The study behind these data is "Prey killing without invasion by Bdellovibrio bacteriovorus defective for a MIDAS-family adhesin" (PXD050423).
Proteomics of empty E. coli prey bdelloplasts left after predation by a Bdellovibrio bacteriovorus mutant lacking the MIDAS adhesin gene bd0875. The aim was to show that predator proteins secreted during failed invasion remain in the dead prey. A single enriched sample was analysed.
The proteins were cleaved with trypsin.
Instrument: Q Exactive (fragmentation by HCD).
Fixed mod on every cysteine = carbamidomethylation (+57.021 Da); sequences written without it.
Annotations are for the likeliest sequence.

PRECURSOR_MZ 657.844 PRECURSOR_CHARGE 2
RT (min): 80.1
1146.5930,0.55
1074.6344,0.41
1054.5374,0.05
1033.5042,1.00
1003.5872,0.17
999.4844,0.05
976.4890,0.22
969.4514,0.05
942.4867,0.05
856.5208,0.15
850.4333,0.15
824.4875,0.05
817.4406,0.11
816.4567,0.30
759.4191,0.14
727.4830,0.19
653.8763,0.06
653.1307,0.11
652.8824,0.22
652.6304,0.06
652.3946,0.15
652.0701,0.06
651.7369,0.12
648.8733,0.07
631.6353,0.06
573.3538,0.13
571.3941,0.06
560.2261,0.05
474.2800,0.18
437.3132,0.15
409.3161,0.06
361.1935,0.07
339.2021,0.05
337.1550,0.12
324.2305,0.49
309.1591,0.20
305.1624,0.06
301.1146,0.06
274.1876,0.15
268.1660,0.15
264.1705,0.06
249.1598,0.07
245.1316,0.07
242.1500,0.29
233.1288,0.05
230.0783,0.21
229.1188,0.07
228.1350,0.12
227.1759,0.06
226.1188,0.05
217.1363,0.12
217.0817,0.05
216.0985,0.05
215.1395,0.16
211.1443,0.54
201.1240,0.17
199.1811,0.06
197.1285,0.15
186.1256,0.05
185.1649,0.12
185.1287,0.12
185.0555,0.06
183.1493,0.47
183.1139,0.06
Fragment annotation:
361.1935	y(2) +WR
474.2800	y(3) +I
573.3538	y(4) +V
759.4191	y(5) +W
816.4567	y(6) +G
976.4890	y(7) +C
1033.5042	y(8) +G
1146.5930	y(9) +L
339.2021	b(4)
264.1705	b(3)-H2O
268.1660	int PLG
Putative peptide: APLGCGWVIWR - near certain, 99%
Chemical formula: C62H91N17O13S | Calculated monoisotopic mass: 1313.6703 Da | Intensity explained: 29%